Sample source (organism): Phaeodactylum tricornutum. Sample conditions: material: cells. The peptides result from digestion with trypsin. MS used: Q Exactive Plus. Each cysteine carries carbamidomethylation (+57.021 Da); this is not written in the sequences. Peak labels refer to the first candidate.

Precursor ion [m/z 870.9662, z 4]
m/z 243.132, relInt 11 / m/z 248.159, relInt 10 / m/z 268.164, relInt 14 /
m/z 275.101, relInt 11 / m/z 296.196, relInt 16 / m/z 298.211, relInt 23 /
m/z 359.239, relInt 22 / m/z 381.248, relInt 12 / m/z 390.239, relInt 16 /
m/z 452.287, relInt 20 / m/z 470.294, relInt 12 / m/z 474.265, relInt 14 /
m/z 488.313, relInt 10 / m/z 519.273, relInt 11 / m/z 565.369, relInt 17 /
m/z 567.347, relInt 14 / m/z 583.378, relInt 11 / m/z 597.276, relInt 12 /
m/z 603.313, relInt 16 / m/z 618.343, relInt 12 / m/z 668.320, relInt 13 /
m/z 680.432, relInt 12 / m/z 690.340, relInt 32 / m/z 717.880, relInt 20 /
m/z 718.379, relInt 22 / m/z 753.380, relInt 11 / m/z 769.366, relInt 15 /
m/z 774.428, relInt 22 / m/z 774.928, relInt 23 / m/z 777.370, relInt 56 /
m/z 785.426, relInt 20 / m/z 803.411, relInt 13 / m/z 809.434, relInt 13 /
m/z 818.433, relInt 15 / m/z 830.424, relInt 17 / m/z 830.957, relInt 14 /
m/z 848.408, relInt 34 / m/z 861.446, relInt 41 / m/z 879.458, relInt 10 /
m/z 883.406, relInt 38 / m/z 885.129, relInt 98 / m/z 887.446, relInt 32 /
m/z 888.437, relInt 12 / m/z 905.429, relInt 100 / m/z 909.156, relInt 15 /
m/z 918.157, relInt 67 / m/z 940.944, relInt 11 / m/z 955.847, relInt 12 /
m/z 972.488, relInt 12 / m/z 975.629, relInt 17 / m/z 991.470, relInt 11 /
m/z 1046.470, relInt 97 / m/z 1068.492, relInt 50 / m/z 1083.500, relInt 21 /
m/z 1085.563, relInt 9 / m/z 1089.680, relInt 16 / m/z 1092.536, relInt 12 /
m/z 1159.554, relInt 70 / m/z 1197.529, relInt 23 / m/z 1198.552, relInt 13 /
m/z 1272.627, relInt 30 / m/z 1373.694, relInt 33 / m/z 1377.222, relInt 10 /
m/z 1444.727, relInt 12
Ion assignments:
248.159,y2
390.239,y4
519.273,y5
618.343,y6
830.424,y8
887.446,y9
1083.500,y20^2+
1089.680,b10
1046.470,y19-NH3^2+
Candidates:
- LNPVVKPLEVLLGQTITKLDDCM(ox)GPDVEAATK (0.90)
Mods: oxidation on M23; Molecular formula: C152H258N38O50S2; Backbone bonds with an ion: 8 of 31; Source protein: Phosphoglycerate kinase (PGK2, Q9LLY5); Residues: 124-155; Protein's organism: Phaeodactylum tricornutum; Measured neutral mass: 3479.836 Da; Order not shown by the fragments: L1-V10, G13-M23, P25-D26, T31-K32